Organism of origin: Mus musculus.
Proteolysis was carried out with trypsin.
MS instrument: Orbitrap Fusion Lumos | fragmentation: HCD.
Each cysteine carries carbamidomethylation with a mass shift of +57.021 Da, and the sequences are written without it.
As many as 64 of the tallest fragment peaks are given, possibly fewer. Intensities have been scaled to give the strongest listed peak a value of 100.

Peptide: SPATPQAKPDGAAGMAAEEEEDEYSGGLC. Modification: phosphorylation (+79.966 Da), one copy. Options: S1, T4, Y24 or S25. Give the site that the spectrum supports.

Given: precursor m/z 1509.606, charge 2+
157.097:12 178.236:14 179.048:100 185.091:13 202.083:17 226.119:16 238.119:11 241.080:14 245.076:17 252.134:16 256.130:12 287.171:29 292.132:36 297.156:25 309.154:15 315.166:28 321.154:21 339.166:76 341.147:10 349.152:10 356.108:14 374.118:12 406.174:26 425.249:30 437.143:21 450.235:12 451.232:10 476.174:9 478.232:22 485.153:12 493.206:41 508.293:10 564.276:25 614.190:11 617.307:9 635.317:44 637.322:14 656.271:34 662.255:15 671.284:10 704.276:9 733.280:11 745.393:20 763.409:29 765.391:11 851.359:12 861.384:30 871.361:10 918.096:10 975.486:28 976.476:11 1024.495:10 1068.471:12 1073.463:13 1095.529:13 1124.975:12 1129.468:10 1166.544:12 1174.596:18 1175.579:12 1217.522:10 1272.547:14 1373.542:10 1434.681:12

Assigned site T4: SPAT(ph)PQAKPDGAAGMAAEEEEDEYSGGLC. b2 at 185.091 and b3 at 256.130 can be explained by T4 but not by S1. On the basis of b4 at 437.143, y6 at 656.271 and b8 at 861.384, the site that fits is T4, not Y24. Supporting ion data: y5 at 493.206, y6 at 656.271 and b8 at 861.384. Fit: T4, not S25.

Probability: 90%
Other contenders: S(ph)PATPQAKPDGAAGMAAEEEEDEYSGGLC (confidence 10%)
Assignments, assuming the first:
  157.097 a2
  179.048 y1
  185.091 b2
  202.083 int. SGG
  226.119 int. PQ
  238.119 b3-H2O
  245.076 int. ED
  256.130 b3
  292.132 y2
  297.156 int. PQA
  315.166 int. SGGL
  339.166 b4-H3PO4
  341.147 int. PDGA
  349.152 y3
  356.108 int. EED-H2O
  374.118 int. EED
  406.174 y4
  425.249 int. PQAK
  437.143 b4
  493.206 y5
  564.276 b6-H3PO4
  635.317 b7-H3PO4
  656.271 y6
  662.255 b6
  733.280 b7
  763.409 b8-H3PO4
  861.384 b8
  975.486 b10-H3PO4
  1068.471 b22-H3PO4 2+
  1073.463 b10
  1174.596 b13-H3PO4
  1272.547 b13
  1373.542 y26-NH3 2+